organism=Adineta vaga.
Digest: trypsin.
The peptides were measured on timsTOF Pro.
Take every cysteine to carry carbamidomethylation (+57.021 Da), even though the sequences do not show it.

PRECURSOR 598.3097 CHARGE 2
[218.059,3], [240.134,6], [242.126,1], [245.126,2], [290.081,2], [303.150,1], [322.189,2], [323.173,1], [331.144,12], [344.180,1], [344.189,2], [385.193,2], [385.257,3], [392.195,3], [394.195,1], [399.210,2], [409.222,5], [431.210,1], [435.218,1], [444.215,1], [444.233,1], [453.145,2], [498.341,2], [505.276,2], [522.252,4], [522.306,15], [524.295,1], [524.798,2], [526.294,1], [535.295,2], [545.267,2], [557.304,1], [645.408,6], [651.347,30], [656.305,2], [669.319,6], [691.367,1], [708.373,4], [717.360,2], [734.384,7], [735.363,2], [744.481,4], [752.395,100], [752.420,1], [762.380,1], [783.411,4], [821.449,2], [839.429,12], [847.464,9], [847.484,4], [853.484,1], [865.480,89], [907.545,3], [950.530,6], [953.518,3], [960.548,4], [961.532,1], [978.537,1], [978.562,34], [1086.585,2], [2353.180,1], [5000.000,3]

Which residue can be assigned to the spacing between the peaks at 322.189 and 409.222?
The difference is 87.033, which corresponds to serine (S), residue mass 87.032.

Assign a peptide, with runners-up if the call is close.
GCILTELSFR (0.99)

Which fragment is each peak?
218.06 [b2] | 303.15 [a3] | 322.19 [y2] | 331.14 [b3] | 344.18 [internal-LTE] | 392.20 [y3-NH3] | 409.22 [y3] | 444.23 [b4] | 505.28 [y4-NH3] | 522.31 [y4] | 651.35 [y5] | 656.31 [b6-H2O] | 734.38 [y6-H2O] | 735.36 [y6-NH3] | 752.40 [y6] | 847.46 [y7-H2O] | 865.48 [y7] | 960.55 [y8-H2O] | 961.53 [y8-NH3] | 978.56 [y8]
Another precursor seems to contribute: CEYVFIPLR [z=2] - 290.08 [b2] | 385.26 [y3] | 453.15 [b3] | 498.34 [y4] | 645.41 [y5] | 744.48 [y6] | 907.55 [y7]